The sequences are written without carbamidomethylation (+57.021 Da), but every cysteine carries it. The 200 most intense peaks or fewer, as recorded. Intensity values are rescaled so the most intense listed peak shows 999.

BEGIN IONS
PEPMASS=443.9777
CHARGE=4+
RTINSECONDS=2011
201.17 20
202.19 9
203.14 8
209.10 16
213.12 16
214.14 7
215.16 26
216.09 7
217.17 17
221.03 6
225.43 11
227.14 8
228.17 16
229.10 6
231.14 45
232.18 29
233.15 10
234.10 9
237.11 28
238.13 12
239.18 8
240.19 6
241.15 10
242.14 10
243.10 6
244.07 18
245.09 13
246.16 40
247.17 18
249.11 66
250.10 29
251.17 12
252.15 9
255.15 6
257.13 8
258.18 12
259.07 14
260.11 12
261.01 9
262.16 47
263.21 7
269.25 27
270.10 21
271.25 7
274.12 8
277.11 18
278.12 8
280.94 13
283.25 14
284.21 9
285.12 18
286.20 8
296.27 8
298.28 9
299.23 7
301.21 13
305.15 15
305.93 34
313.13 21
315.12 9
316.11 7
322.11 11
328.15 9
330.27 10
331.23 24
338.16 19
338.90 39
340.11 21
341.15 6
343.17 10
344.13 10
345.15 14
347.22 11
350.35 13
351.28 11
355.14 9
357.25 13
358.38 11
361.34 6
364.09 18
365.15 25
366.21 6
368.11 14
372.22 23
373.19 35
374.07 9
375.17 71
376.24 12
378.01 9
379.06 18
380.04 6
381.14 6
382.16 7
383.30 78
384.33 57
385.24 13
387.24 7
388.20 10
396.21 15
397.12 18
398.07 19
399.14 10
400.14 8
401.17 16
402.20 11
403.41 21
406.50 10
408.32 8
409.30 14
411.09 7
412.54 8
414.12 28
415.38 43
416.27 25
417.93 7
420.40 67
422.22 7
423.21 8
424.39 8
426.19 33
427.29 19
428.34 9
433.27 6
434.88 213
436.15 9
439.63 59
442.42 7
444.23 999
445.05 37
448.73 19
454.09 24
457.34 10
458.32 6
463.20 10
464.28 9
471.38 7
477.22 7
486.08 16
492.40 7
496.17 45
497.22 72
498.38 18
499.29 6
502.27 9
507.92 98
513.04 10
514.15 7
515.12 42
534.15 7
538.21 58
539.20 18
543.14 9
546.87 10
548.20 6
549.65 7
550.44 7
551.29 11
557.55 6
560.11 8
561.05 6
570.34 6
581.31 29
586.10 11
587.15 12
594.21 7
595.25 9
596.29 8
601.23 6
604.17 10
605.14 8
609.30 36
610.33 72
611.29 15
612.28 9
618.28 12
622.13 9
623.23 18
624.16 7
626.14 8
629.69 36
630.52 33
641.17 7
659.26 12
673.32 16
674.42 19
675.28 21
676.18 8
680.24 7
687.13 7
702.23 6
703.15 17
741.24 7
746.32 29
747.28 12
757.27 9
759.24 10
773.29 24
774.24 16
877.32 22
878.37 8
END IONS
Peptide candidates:
1. DGKLTPFHMAHYISR (0.99)
Modified residues: none | Formula: C80H121N23O21S | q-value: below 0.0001 | From protein: NADPH dehydrogenase (namA, P54550) | Residues: 34-48 | Organism: Bacillus subtilis | Observed mass: 1771.882 Da
Fragment matches:
- y2, 262.16
- y3, 375.17
- y4, 538.21
- y5, 675.28
- y6, 746.32
- y7, 877.32
- y8^2, 507.92
- y9^2, 581.31
- y10^2, 629.69
- y10^3, 420.40
- b4, 414.12
- b5, 515.12
- b8^2, 448.73
- b4-NH3, 397.12
- b5-H2O, 497.22
- y3+i, 376.24
- b5-H2O+i, 498.38
- y4+i, 539.20
- y5+i, 676.18
- y6+i, 747.28
- y7+i, 878.37

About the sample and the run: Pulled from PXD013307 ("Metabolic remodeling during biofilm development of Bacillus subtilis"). Species of origin: Bacillus subtilis subsp. subtilis NCIB 3610 = ATCC 6051 = DSM 10. Proteolysis: trypsin. Fragmented by HCD. The fragment scans are low resolution (about ±0.5 m/z).